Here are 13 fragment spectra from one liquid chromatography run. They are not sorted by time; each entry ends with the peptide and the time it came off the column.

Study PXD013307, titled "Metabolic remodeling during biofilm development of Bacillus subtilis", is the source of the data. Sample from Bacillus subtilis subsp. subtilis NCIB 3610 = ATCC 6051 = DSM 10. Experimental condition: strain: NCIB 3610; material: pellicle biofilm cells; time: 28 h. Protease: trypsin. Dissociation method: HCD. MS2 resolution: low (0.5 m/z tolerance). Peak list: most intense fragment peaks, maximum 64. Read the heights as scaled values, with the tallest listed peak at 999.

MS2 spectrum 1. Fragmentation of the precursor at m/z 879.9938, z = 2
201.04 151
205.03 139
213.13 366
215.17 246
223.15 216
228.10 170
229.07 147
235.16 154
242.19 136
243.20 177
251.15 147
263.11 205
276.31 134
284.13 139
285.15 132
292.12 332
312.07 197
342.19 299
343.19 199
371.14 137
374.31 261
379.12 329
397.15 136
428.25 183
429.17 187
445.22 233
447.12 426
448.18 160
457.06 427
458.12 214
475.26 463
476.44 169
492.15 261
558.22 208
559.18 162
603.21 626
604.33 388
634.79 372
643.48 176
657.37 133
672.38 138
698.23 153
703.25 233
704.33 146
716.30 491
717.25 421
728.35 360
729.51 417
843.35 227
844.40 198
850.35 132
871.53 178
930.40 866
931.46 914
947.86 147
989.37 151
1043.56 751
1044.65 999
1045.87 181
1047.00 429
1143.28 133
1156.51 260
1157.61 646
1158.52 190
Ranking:
1. [Gln->pyro-Glu]-QLSYQLLSDAVLAAKR, probability 0.99
Labelled peaks:
201.04 151 n/a
205.03 139 n/a
213.13 366 n/a
215.17 246 n/a
223.15 216 n/a
228.10 170 n/a
229.07 147 n/a
235.16 154 n/a
242.19 136 n/a
243.20 177 n/a
251.15 147 n/a
263.11 205 n/a
276.31 134 n/a
284.13 139 a3
285.15 132 n/a
292.12 332 n/a
312.07 197 b3
342.19 299 n/a
343.19 199 n/a
371.14 137 n/a
374.31 261 y3
379.12 329 n/a
397.15 136 n/a
428.25 183 y4-NH3
429.17 187 n/a
445.22 233 y4
447.12 426 a4
448.18 160 n/a
457.06 427 b4-H2O
458.12 214 n/a
475.26 463 b4
476.44 169 b4 isotope
492.15 261 n/a
558.22 208 y5
559.18 162 n/a
603.21 626 b5
604.33 388 n/a
634.79 372 n/a
643.48 176 n/a
657.37 133 y6
672.38 138 n/a
698.23 153 b6-H2O
703.25 233 n/a
704.33 146 n/a
716.30 491 b6
717.25 421 n/a
728.35 360 y7
729.51 417 n/a
843.35 227 y8
844.40 198 n/a
850.35 132 n/a
871.53 178 n/a
930.40 866 y9
931.46 914 n/a
947.86 147 n/a
989.37 151 n/a
1043.56 751 y10
1044.65 999 n/a
1045.87 181 n/a
1047.00 429 n/a
1143.28 133 n/a
1156.51 260 y11
1157.61 646 n/a
1158.52 190 n/a
Elution time: 59.5 minutes

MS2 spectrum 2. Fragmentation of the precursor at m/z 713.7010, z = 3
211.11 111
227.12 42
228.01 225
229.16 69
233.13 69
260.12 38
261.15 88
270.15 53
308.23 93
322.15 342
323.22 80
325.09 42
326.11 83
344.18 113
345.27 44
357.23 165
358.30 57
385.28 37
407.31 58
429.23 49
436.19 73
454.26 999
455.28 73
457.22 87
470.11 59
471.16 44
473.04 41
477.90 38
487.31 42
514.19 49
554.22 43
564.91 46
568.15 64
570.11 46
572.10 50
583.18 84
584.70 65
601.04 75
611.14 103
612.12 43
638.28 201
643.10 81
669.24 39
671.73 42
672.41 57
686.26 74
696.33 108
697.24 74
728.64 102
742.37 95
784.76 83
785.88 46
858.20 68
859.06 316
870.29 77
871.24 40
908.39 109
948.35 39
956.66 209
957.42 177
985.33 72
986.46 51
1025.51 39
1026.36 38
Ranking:
1. LNPVFLLDEIDKMSSDFR, probability 0.99
Labelled peaks:
211.11 111 n/a
227.12 42 n/a
228.01 225 b2
229.16 69 n/a
233.13 69 n/a
260.12 38 n/a
261.15 88 n/a
270.15 53 n/a
308.23 93 n/a
322.15 342 y2
323.22 80 n/a
325.09 42 b3
326.11 83 n/a
344.18 113 n/a
345.27 44 n/a
357.23 165 n/a
358.30 57 n/a
385.28 37 n/a
407.31 58 n/a
429.23 49 n/a
436.19 73 n/a
454.26 999 n/a
455.28 73 n/a
457.22 87 n/a
470.11 59 n/a
471.16 44 n/a
473.04 41 n/a
477.90 38 n/a
487.31 42 n/a
514.19 49 n/a
554.22 43 b5-NH3
564.91 46 n/a
568.15 64 n/a
570.11 46 n/a
572.10 50 n/a
583.18 84 n/a
584.70 65 n/a
601.04 75 n/a
611.14 103 y5
612.12 43 y5 isotope
638.28 201 n/a
643.10 81 n/a
669.24 39 n/a
671.73 42 y11++
672.41 57 n/a
686.26 74 n/a
696.33 108 n/a
697.24 74 n/a
728.64 102 y12++
742.37 95 y6
784.76 83 y13++
785.88 46 n/a
858.20 68 n/a
859.06 316 n/a
870.29 77 y7
871.24 40 y7 isotope
908.39 109 y15++
948.35 39 n/a
956.66 209 y16++
957.42 177 n/a
985.33 72 y8
986.46 51 y8 isotope
1025.51 39 n/a
1026.36 38 n/a
Elution time: 68.9 minutes

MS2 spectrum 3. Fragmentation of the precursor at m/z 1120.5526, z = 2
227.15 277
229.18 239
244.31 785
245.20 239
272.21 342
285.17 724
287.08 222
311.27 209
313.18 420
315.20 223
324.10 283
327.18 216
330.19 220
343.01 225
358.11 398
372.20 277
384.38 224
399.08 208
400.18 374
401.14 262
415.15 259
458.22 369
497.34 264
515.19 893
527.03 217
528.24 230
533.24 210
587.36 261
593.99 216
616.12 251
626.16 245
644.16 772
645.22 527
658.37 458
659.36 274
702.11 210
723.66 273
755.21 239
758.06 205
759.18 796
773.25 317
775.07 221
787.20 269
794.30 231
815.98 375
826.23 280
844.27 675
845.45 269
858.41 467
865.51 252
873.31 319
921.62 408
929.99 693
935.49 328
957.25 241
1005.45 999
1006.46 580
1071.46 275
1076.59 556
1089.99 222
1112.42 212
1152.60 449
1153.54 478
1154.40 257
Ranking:
1. AAGLSDEEAIMFAFEANTKPK, probability 0.99
Labelled peaks:
227.15 277 y2-NH3
229.18 239 n/a
244.31 785 y2
245.20 239 n/a
272.21 342 n/a
285.17 724 a4
287.08 222 n/a
311.27 209 n/a
313.18 420 b4
315.20 223 n/a
324.10 283 n/a
327.18 216 n/a
330.19 220 n/a
343.01 225 n/a
358.11 398 n/a
372.20 277 y3
384.38 224 n/a
399.08 208 n/a
400.18 374 b5
401.14 262 n/a
415.15 259 n/a
458.22 369 n/a
497.34 264 n/a
515.19 893 b6
527.03 217 n/a
528.24 230 n/a
533.24 210 n/a
587.36 261 y5
593.99 216 n/a
616.12 251 n/a
626.16 245 b7-H2O
644.16 772 b7
645.22 527 n/a
658.37 458 y6
659.36 274 n/a
702.11 210 n/a
723.66 273 n/a
755.21 239 b8-H2O
758.06 205 n/a
759.18 796 n/a
773.25 317 b8
775.07 221 n/a
787.20 269 n/a
794.30 231 n/a
815.98 375 n/a
826.23 280 b9-H2O
844.27 675 b9
845.45 269 b9 isotope
858.41 467 n/a
865.51 252 n/a
873.31 319 n/a
921.62 408 n/a
929.99 693 n/a
935.49 328 n/a
957.25 241 n/a
1005.45 999 y9
1006.46 580 y9 isotope
1071.46 275 n/a
1076.59 556 n/a
1089.99 222 n/a
1112.42 212 n/a
1152.60 449 y10
1153.54 478 n/a
1154.40 257 n/a
Elution time: 52.1 minutes

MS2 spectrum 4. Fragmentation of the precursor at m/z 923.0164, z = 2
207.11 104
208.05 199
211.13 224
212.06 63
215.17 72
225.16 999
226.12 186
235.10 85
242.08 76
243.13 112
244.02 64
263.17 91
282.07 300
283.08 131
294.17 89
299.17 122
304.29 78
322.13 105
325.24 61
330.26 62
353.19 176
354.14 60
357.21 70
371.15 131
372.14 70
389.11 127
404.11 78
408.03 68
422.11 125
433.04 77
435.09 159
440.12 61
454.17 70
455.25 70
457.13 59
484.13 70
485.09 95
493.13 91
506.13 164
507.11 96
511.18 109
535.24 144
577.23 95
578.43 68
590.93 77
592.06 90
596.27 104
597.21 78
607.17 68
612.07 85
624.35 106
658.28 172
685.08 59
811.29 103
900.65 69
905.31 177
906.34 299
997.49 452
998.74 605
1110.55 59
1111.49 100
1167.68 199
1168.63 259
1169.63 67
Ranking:
1. SHPLAATGLPLEGIALER, probability 0.99
Labelled peaks:
207.11 104 b2-H2O
208.05 199 n/a
211.13 224 n/a
212.06 63 n/a
215.17 72 n/a
225.16 999 b2
226.12 186 n/a
235.10 85 n/a
242.08 76 n/a
243.13 112 n/a
244.02 64 n/a
263.17 91 n/a
282.07 300 n/a
283.08 131 n/a
294.17 89 a3
299.17 122 n/a
304.29 78 n/a
322.13 105 b3
325.24 61 n/a
330.26 62 n/a
353.19 176 n/a
354.14 60 n/a
357.21 70 n/a
371.15 131 n/a
372.14 70 n/a
389.11 127 n/a
404.11 78 n/a
408.03 68 n/a
422.11 125 n/a
433.04 77 n/a
435.09 159 b4
440.12 61 n/a
454.17 70 n/a
455.25 70 n/a
457.13 59 n/a
484.13 70 n/a
485.09 95 n/a
493.13 91 n/a
506.13 164 b5
507.11 96 n/a
511.18 109 n/a
535.24 144 n/a
577.23 95 b6
578.43 68 n/a
590.93 77 n/a
592.06 90 n/a
596.27 104 n/a
597.21 78 n/a
607.17 68 n/a
612.07 85 n/a
624.35 106 n/a
658.28 172 y6
685.08 59 n/a
811.29 103 n/a
900.65 69 y8
905.31 177 n/a
906.34 299 n/a
997.49 452 y9
998.74 605 n/a
1110.55 59 y10
1111.49 100 n/a
1167.68 199 y11
1168.63 259 n/a
1169.63 67 n/a
Elution time: 48.6 minutes

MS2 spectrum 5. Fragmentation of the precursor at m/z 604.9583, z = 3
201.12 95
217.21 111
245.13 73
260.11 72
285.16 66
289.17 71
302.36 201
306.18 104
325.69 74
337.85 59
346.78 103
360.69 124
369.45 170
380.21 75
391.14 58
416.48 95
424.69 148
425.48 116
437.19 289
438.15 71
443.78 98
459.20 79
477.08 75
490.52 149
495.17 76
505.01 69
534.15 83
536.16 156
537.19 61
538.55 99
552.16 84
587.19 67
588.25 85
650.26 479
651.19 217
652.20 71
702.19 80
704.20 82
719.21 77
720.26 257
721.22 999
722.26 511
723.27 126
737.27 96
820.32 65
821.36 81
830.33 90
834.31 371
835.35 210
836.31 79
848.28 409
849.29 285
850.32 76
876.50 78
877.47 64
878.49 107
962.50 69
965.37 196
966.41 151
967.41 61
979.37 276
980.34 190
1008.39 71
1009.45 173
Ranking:
1. EIHDGPAQMLANVMMR, probability 0.99
Labelled peaks:
201.12 95 n/a
217.21 111 n/a
245.13 73 n/a
260.11 72 n/a
285.16 66 n/a
289.17 71 n/a
302.36 201 n/a
306.18 104 y2
325.69 74 n/a
337.85 59 n/a
346.78 103 n/a
360.69 124 b7++
369.45 170 n/a
380.21 75 b3
391.14 58 n/a
416.48 95 n/a
424.69 148 b8++
425.48 116 n/a
437.19 289 y3
438.15 71 y3 isotope
443.78 98 n/a
459.20 79 n/a
477.08 75 b4-H2O
490.52 149 b9++
495.17 76 b4
505.01 69 n/a
534.15 83 b5-H2O
536.16 156 y4
537.19 61 y4 isotope
538.55 99 n/a
552.16 84 b5
587.19 67 n/a
588.25 85 n/a
650.26 479 y5
651.19 217 y5 isotope
652.20 71 n/a
702.19 80 b7-H2O
704.20 82 y6-NH3
719.21 77 n/a
720.26 257 b7
721.22 999 y6
722.26 511 y6 isotope
723.27 126 n/a
737.27 96 n/a
820.32 65 n/a
821.36 81 n/a
830.33 90 b8-H2O
834.31 371 y7
835.35 210 y7 isotope
836.31 79 n/a
848.28 409 b8
849.29 285 b8 isotope
850.32 76 n/a
876.50 78 n/a
877.47 64 n/a
878.49 107 n/a
962.50 69 n/a
965.37 196 y8
966.41 151 y8 isotope
967.41 61 n/a
979.37 276 b9
980.34 190 b9 isotope
1008.39 71 n/a
1009.45 173 n/a
Elution time: 51.0 minutes

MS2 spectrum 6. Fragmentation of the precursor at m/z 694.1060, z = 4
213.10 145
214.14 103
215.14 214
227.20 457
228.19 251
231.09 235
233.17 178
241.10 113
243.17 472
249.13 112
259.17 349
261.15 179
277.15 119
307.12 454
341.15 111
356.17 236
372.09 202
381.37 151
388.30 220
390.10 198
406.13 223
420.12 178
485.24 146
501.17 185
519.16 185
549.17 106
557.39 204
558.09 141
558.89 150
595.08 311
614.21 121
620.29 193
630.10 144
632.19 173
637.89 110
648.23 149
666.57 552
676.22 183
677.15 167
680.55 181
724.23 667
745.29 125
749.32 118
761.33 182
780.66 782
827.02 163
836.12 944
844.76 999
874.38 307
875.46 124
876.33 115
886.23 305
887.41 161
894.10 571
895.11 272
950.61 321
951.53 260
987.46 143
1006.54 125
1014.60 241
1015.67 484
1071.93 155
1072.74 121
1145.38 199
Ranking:
1. LLEEFLELVQIDSETKHEAEIC[Carbamidomethyl]K, probability 0.99
Labelled peaks:
213.10 145 n/a
214.14 103 n/a
215.14 214 n/a
227.20 457 b2
228.19 251 n/a
231.09 235 n/a
233.17 178 n/a
241.10 113 n/a
243.17 472 n/a
249.13 112 n/a
259.17 349 n/a
261.15 179 n/a
277.15 119 n/a
307.12 454 y2
341.15 111 n/a
356.17 236 b3
372.09 202 n/a
381.37 151 n/a
388.30 220 n/a
390.10 198 n/a
406.13 223 n/a
420.12 178 y3
485.24 146 b4
501.17 185 n/a
519.16 185 n/a
549.17 106 y4
557.39 204 n/a
558.09 141 n/a
558.89 150 n/a
595.08 311 n/a
614.21 121 b5-H2O
620.29 193 y5
630.10 144 n/a
632.19 173 b5
637.89 110 n/a
648.23 149 n/a
666.57 552 y11++
676.22 183 n/a
677.15 167 n/a
680.55 181 n/a
724.23 667 y12++
745.29 125 b6
749.32 118 y6
761.33 182 n/a
780.66 782 y13++
827.02 163 n/a
836.12 944 n/a
844.76 999 y14++
874.38 307 b7
875.46 124 b7 isotope
876.33 115 n/a
886.23 305 y7
887.41 161 y7 isotope
894.10 571 y15++
895.11 272 n/a
950.61 321 y16++
951.53 260 n/a
987.46 143 b8
1006.54 125 n/a
1014.60 241 y8
1015.67 484 n/a
1071.93 155 y18++
1072.74 121 n/a
1145.38 199 y19++
Elution time: 57.8 minutes

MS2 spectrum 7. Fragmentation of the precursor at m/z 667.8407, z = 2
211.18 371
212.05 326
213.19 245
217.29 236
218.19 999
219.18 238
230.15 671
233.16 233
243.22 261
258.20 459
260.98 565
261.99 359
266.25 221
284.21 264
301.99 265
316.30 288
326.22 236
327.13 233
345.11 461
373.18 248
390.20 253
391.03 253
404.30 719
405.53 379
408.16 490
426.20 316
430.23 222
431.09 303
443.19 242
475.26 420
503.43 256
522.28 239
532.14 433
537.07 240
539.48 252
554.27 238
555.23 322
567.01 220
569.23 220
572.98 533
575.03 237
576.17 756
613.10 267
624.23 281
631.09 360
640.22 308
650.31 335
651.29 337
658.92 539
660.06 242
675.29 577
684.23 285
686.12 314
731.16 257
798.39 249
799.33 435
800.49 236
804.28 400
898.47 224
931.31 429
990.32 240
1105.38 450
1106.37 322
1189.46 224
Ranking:
1. KTDWEVTAWAK, probability 0.99
Labelled peaks:
211.18 371 n/a
212.05 326 n/a
213.19 245 n/a
217.29 236 n/a
218.19 999 y2
219.18 238 n/a
230.15 671 b2
233.16 233 n/a
243.22 261 n/a
258.20 459 n/a
260.98 565 n/a
261.99 359 n/a
266.25 221 n/a
284.21 264 n/a
301.99 265 n/a
316.30 288 n/a
326.22 236 n/a
327.13 233 n/a
345.11 461 b3
373.18 248 n/a
390.20 253 n/a
391.03 253 n/a
404.30 719 y3
405.53 379 n/a
408.16 490 n/a
426.20 316 n/a
430.23 222 n/a
431.09 303 n/a
443.19 242 n/a
475.26 420 y4
503.43 256 n/a
522.28 239 n/a
532.14 433 n/a
537.07 240 n/a
539.48 252 n/a
554.27 238 n/a
555.23 322 n/a
567.01 220 n/a
569.23 220 n/a
572.98 533 n/a
575.03 237 n/a
576.17 756 y5
613.10 267 n/a
624.23 281 n/a
631.09 360 n/a
640.22 308 n/a
650.31 335 n/a
651.29 337 n/a
658.92 539 precursor-H2O++
660.06 242 n/a
675.29 577 y6
684.23 285 n/a
686.12 314 n/a
731.16 257 n/a
798.39 249 n/a
799.33 435 n/a
800.49 236 n/a
804.28 400 y7
898.47 224 n/a
931.31 429 b8
990.32 240 y8
1105.38 450 y9
1106.37 322 y9 isotope
1189.46 224 y10-NH3
Elution time: 36.8 minutes

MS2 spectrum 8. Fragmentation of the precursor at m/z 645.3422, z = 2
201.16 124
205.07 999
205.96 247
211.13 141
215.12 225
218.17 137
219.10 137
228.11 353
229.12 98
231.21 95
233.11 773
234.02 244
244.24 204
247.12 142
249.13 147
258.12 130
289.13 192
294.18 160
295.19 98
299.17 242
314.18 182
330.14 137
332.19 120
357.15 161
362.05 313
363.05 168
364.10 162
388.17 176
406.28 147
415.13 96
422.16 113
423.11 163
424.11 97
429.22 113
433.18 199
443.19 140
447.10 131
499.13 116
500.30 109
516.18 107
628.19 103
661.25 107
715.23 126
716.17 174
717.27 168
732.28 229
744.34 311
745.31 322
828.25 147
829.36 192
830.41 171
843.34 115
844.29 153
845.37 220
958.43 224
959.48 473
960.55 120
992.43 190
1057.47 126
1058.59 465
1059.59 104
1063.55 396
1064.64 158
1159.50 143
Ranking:
1. TMVDVVEQVAAK, probability 0.99
Labelled peaks:
201.16 124 n/a
205.07 999 a2
205.96 247 n/a
211.13 141 n/a
215.12 225 n/a
218.17 137 y2
219.10 137 n/a
228.11 353 n/a
229.12 98 n/a
231.21 95 n/a
233.11 773 b2
234.02 244 n/a
244.24 204 n/a
247.12 142 n/a
249.13 147 n/a
258.12 130 n/a
289.13 192 y3
294.18 160 n/a
295.19 98 n/a
299.17 242 n/a
314.18 182 b3-H2O or y6-H2O++
330.14 137 n/a
332.19 120 b3
357.15 161 n/a
362.05 313 n/a
363.05 168 n/a
364.10 162 n/a
388.17 176 y4
406.28 147 n/a
415.13 96 n/a
422.16 113 y8++
423.11 163 n/a
424.11 97 n/a
429.22 113 n/a
433.18 199 n/a
443.19 140 n/a
447.10 131 b4
499.13 116 n/a
500.30 109 n/a
516.18 107 y5
628.19 103 n/a
661.25 107 n/a
715.23 126 n/a
716.17 174 n/a
717.27 168 n/a
732.28 229 n/a
744.34 311 y7
745.31 322 n/a
828.25 147 n/a
829.36 192 n/a
830.41 171 n/a
843.34 115 y8
844.29 153 n/a
845.37 220 n/a
958.43 224 y9
959.48 473 n/a
960.55 120 n/a
992.43 190 n/a
1057.47 126 y10
1058.59 465 n/a
1059.59 104 n/a
1063.55 396 n/a
1064.64 158 n/a
1159.50 143 n/a
Elution time: 42.0 minutes

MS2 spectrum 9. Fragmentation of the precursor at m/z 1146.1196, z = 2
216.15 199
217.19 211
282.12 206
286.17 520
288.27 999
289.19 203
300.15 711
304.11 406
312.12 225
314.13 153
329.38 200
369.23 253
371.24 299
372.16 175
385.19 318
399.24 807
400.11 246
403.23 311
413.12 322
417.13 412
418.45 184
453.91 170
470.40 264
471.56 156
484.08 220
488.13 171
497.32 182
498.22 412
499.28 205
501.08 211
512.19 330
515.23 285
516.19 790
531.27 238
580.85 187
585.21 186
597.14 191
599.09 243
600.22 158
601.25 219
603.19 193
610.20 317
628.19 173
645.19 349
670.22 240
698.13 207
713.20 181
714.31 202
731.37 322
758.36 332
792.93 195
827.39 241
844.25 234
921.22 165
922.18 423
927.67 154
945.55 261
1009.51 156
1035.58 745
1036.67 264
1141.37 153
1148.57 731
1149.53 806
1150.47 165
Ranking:
1. SESLVSQITVVLNYLNQDLR, probability 0.99
Labelled peaks:
216.15 199 n/a
217.19 211 b2
282.12 206 n/a
286.17 520 b3-H2O
288.27 999 y2
289.19 203 n/a
300.15 711 n/a
304.11 406 b3
312.12 225 n/a
314.13 153 n/a
329.38 200 n/a
369.23 253 n/a
371.24 299 n/a
372.16 175 n/a
385.19 318 n/a
399.24 807 b4-H2O
400.11 246 b4-H2O isotope
403.23 311 y3
413.12 322 n/a
417.13 412 b4
418.45 184 n/a
453.91 170 n/a
470.40 264 n/a
471.56 156 n/a
484.08 220 n/a
488.13 171 a5
497.32 182 n/a
498.22 412 b5-H2O
499.28 205 n/a
501.08 211 n/a
512.19 330 n/a
515.23 285 n/a
516.19 790 b5
531.27 238 y4
580.85 187 n/a
585.21 186 b6-H2O
597.14 191 n/a
599.09 243 n/a
600.22 158 n/a
601.25 219 n/a
603.19 193 b6
610.20 317 n/a
628.19 173 n/a
645.19 349 y5
670.22 240 n/a
698.13 207 n/a
713.20 181 b7-H2O
714.31 202 b7-NH3
731.37 322 b7
758.36 332 y6
792.93 195 n/a
827.39 241 b8-NH3
844.25 234 b8
921.22 165 n/a
922.18 423 n/a
927.67 154 n/a
945.55 261 b9
1009.51 156 n/a
1035.58 745 y8
1036.67 264 y8 isotope
1141.37 153 n/a
1148.57 731 y9
1149.53 806 n/a
1150.47 165 n/a
Elution time: 78.7 minutes

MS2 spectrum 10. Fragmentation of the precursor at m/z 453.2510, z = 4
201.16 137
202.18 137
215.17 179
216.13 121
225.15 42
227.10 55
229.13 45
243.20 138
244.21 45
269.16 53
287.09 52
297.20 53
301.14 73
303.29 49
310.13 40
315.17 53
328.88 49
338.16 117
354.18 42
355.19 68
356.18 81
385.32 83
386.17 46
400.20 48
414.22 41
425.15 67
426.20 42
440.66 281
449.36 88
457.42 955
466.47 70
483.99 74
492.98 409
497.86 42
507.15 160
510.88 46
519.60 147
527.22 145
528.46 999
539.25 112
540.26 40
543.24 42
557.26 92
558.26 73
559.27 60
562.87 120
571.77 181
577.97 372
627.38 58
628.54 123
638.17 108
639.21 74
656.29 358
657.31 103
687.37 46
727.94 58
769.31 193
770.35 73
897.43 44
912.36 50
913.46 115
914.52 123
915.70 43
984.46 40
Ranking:
1. EIISNVVASQIESHKR, probability 0.99
Labelled peaks:
201.16 137 n/a
202.18 137 n/a
215.17 179 a2
216.13 121 n/a
225.15 42 b2-H2O
227.10 55 n/a
229.13 45 n/a
243.20 138 b2
244.21 45 n/a
269.16 53 n/a
287.09 52 n/a
297.20 53 n/a
301.14 73 n/a
303.29 49 y2
310.13 40 n/a
315.17 53 n/a
328.88 49 n/a
338.16 117 b3-H2O
354.18 42 n/a
355.19 68 n/a
356.18 81 b3
385.32 83 y6++
386.17 46 n/a
400.20 48 n/a
414.22 41 n/a
425.15 67 b4-H2O
426.20 42 n/a
440.66 281 n/a
449.36 88 n/a
457.42 955 b9++
466.47 70 n/a
483.99 74 n/a
492.98 409 y8++
497.86 42 n/a
507.15 160 n/a
510.88 46 n/a
519.60 147 n/a
527.22 145 y4
528.46 999 y9++
539.25 112 b5-H2O
540.26 40 n/a
543.24 42 n/a
557.26 92 b5
558.26 73 n/a
559.27 60 n/a
562.87 120 n/a
571.77 181 n/a
577.97 372 y10++ or b11++
627.38 58 y11++
628.54 123 n/a
638.17 108 n/a
639.21 74 n/a
656.29 358 y5 or b6
657.31 103 n/a
687.37 46 n/a
727.94 58 y13++
769.31 193 y6
770.35 73 y6 isotope
897.43 44 y7
912.36 50 n/a
913.46 115 b9
914.52 123 n/a
915.70 43 n/a
984.46 40 y8
Elution time: 35.2 minutes

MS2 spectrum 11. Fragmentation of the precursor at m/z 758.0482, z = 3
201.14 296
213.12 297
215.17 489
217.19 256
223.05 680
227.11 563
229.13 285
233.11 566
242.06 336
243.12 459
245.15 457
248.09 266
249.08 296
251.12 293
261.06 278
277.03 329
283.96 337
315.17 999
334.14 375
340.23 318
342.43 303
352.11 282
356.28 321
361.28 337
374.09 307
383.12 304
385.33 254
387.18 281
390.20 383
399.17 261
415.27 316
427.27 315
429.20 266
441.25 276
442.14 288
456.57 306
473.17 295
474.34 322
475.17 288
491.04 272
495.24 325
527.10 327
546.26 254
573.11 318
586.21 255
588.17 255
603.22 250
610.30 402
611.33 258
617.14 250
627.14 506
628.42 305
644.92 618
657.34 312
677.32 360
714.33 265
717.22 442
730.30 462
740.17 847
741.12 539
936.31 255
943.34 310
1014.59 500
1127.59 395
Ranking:
1. SYTIYLVEDEDNLNELLTK, probability 0.99
Labelled peaks:
201.14 296 n/a
213.12 297 n/a
215.17 489 n/a
217.19 256 n/a
223.05 680 a2
227.11 563 n/a
229.13 285 n/a
233.11 566 n/a
242.06 336 n/a
243.12 459 n/a
245.15 457 n/a
248.09 266 y2
249.08 296 n/a
251.12 293 b2
261.06 278 n/a
277.03 329 n/a
283.96 337 n/a
315.17 999 n/a
334.14 375 n/a
340.23 318 n/a
342.43 303 n/a
352.11 282 b3
356.28 321 n/a
361.28 337 y3
374.09 307 n/a
383.12 304 n/a
385.33 254 n/a
387.18 281 n/a
390.20 383 n/a
399.17 261 n/a
415.27 316 n/a
427.27 315 n/a
429.20 266 n/a
441.25 276 n/a
442.14 288 n/a
456.57 306 n/a
473.17 295 n/a
474.34 322 y4
475.17 288 n/a
491.04 272 n/a
495.24 325 n/a
527.10 327 n/a
546.26 254 n/a
573.11 318 n/a
586.21 255 n/a
588.17 255 n/a
603.22 250 y5
610.30 402 n/a
611.33 258 n/a
617.14 250 n/a
627.14 506 n/a
628.42 305 n/a
644.92 618 n/a
657.34 312 n/a
677.32 360 n/a
714.33 265 n/a
717.22 442 y6
730.30 462 n/a
740.17 847 n/a
741.12 539 n/a
936.31 255 n/a
943.34 310 n/a
1014.59 500 n/a
1127.59 395 n/a
Elution time: 58.2 minutes

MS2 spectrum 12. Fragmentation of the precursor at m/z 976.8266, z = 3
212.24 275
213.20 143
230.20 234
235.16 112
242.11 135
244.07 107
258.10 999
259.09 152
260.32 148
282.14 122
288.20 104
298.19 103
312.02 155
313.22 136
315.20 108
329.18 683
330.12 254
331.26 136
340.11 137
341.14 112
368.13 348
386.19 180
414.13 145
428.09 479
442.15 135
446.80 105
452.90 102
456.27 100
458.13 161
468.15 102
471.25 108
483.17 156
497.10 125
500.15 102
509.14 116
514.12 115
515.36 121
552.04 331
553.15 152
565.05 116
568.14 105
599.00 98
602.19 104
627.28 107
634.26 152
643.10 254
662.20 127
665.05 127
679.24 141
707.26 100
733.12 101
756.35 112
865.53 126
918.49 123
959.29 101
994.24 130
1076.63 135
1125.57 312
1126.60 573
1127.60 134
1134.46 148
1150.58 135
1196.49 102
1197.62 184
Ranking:
1. AWALGYDGTGTVVASIDTGVEWNHPALK, probability 0.99
Labelled peaks:
212.24 275 n/a
213.20 143 n/a
230.20 234 a2
235.16 112 n/a
242.11 135 y2-H2O
244.07 107 n/a
258.10 999 b2
259.09 152 n/a
260.32 148 n/a
282.14 122 n/a
288.20 104 n/a
298.19 103 n/a
312.02 155 n/a
313.22 136 n/a
315.20 108 n/a
329.18 683 b3
330.12 254 n/a
331.26 136 n/a
340.11 137 n/a
341.14 112 n/a
368.13 348 n/a
386.19 180 n/a
414.13 145 n/a
428.09 479 y4
442.15 135 b4
446.80 105 n/a
452.90 102 n/a
456.27 100 n/a
458.13 161 n/a
468.15 102 n/a
471.25 108 n/a
483.17 156 n/a
497.10 125 n/a
500.15 102 n/a
509.14 116 n/a
514.12 115 n/a
515.36 121 n/a
552.04 331 n/a
553.15 152 n/a
565.05 116 n/a
568.14 105 n/a
599.00 98 n/a
602.19 104 n/a
627.28 107 n/a
634.26 152 n/a
643.10 254 n/a
662.20 127 n/a
665.05 127 n/a
679.24 141 y6
707.26 100 n/a
733.12 101 n/a
756.35 112 n/a
865.53 126 y7
918.49 123 y17++ or b19++
959.29 101 n/a
994.24 130 n/a
1076.63 135 y21++ or y9-NH3
1125.57 312 b22++
1126.60 573 n/a
1127.60 134 n/a
1134.46 148 y22++
1150.58 135 y10
1196.49 102 n/a
1197.62 184 n/a
Elution time: 55.3 minutes

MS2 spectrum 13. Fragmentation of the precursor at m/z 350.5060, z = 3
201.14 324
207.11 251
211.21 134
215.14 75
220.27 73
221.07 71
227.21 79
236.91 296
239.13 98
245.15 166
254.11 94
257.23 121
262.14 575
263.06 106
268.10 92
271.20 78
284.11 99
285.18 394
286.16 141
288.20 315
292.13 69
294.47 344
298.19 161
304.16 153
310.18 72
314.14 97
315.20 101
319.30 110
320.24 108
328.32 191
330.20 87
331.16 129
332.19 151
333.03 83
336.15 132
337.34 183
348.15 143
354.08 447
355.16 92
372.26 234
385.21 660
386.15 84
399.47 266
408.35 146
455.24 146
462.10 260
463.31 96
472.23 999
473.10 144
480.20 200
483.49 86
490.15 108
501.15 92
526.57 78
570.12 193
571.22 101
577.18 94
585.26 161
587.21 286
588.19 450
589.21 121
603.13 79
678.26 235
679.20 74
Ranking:
1. SFHTDLSSR, probability 0.99
Labelled peaks:
201.14 324 n/a
207.11 251 a2
211.21 134 n/a
215.14 75 n/a
220.27 73 n/a
221.07 71 n/a
227.21 79 n/a
236.91 296 n/a
239.13 98 n/a
245.15 166 n/a
254.11 94 n/a
257.23 121 n/a
262.14 575 y2
263.06 106 n/a
268.10 92 n/a
271.20 78 n/a
284.11 99 n/a
285.18 394 n/a
286.16 141 n/a
288.20 315 n/a
292.13 69 n/a
294.47 344 b5++
298.19 161 n/a
304.16 153 n/a
310.18 72 n/a
314.14 97 n/a
315.20 101 n/a
319.30 110 n/a
320.24 108 n/a
328.32 191 n/a
330.20 87 n/a
331.16 129 n/a
332.19 151 n/a
333.03 83 n/a
336.15 132 n/a
337.34 183 n/a
348.15 143 n/a
354.08 447 b3-H2O
355.16 92 b3-H2O isotope
372.26 234 n/a
385.21 660 n/a
386.15 84 n/a
399.47 266 n/a
408.35 146 y7++
455.24 146 n/a
462.10 260 n/a
463.31 96 n/a
472.23 999 n/a
473.10 144 n/a
480.20 200 n/a
483.49 86 n/a
490.15 108 n/a
501.15 92 n/a
526.57 78 n/a
570.12 193 n/a
571.22 101 n/a
577.18 94 y5
585.26 161 n/a
587.21 286 n/a
588.19 450 b5
589.21 121 b5 isotope
603.13 79 n/a
678.26 235 y6
679.20 74 y6 isotope
Elution time: 21.6 minutes